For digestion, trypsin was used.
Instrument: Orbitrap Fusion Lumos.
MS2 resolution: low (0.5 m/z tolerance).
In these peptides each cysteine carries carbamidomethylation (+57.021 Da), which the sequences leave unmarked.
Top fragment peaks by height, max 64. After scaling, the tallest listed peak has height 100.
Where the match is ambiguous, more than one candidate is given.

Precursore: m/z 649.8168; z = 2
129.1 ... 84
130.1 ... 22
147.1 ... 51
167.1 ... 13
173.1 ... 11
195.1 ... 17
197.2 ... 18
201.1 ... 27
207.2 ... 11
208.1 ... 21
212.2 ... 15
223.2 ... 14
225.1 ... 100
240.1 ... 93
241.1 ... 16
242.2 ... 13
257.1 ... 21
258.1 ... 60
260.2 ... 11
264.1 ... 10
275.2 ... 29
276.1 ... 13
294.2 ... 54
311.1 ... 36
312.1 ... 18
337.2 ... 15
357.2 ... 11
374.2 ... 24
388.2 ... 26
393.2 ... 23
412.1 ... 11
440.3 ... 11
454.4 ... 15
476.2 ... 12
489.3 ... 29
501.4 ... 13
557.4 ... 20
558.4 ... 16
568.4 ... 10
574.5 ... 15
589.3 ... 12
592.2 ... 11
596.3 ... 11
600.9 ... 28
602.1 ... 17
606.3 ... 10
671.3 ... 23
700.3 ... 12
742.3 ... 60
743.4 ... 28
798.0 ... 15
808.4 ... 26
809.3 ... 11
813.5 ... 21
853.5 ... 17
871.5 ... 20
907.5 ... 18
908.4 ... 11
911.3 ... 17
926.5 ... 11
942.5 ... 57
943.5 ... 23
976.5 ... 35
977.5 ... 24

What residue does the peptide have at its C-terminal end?
Lysine (K)

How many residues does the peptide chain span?
A total of 11 residues.

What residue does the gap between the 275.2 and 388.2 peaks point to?
The spacing of 113.0 matches leucine or isoleucine (L/I), whose residue mass is 113.1.

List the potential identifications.
- SHS[+79.9663]VSYGLLQK (prob. 95%)

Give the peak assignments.
225.1 b2+, 129.1 y1-H2O+, 258.1 y2-NH3+, 294.2 b3-H3PO4+, 147.1 y1+, 976.5 y9-H3PO4+, 275.2 y2+, 600.9 precursor-H3PO4++, 388.2 y3+, 808.4 y7+, 977.5 y9-H3PO4+ M+1, 374.2 b3-H2O+, 393.2 b4-H3PO4+, 813.5 b8-H3PO4+, 257.1 y2-H2O+, 907.5 y8+, 197.2 a2+, 911.3 b8+, 454.4 y8++, 501.4 y4+, 700.3 b7-H3PO4+, 908.4 y8+ M+1, 809.3 y7+ M+1, 926.5 b9-H3PO4+, 207.2 b2-H2O+, 606.3 y10++